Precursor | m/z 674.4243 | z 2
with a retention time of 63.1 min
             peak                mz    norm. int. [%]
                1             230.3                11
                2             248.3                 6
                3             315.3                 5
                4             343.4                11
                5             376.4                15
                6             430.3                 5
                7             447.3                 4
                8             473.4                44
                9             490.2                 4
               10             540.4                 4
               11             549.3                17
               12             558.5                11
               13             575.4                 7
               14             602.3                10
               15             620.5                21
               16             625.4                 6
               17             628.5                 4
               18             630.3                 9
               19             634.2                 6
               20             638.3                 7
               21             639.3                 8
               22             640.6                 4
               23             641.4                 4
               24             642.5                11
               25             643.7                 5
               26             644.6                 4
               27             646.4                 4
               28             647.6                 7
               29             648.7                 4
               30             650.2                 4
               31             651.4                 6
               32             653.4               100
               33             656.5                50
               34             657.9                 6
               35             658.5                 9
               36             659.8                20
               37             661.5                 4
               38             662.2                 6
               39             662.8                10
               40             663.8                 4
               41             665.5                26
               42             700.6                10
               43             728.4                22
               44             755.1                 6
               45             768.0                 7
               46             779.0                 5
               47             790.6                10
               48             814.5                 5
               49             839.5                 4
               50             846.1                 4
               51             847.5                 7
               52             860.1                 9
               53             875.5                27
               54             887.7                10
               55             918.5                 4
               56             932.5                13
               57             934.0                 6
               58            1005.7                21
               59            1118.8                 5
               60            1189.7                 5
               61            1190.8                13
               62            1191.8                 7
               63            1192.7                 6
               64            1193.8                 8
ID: (+229.16)-LSQK(+42.01)FPK(+229.16) (prob. 99%)
PTMs: a TMT 6/10/11-plex tag on the N-terminus, acetylation on K4 and a TMT 6/10/11-plex tag on K7
Calculated monoisotopic mass: 1346.8328 Da
Backbone bonds with an ion: 6 of 6
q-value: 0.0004
Neutral mass: 1346.834 Da
Residues the ladder does not order: none
Fragment matches:
315.3	a1
343.4	b1
376.4	y1
430.3	b2
473.4	y2
540.4	b3-H2O
558.5	b3
620.5	y3
665.5	parent-H2O++
728.4	b4
790.6	y4
875.5	b5
918.5	y5
1005.7	y6

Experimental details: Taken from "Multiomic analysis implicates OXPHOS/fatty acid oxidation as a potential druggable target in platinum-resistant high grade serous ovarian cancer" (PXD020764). Organism of origin: Homo sapiens. Experimental condition: material: cells; health: high grade serous ovarian cancer; extract: acetyl-lysine peptide enrichment (acetylome); multiplexed conditions: cell line pairs (platinum-sensitive and resistant), carboplatin 8 h, 24 h or vehicle, plus bridge channel. Cleaved with trypsin. The mass spectrometer used was Orbitrap Fusion, with CID as the fragmentation method. Fragment m/z values are accurate only to about 0.5.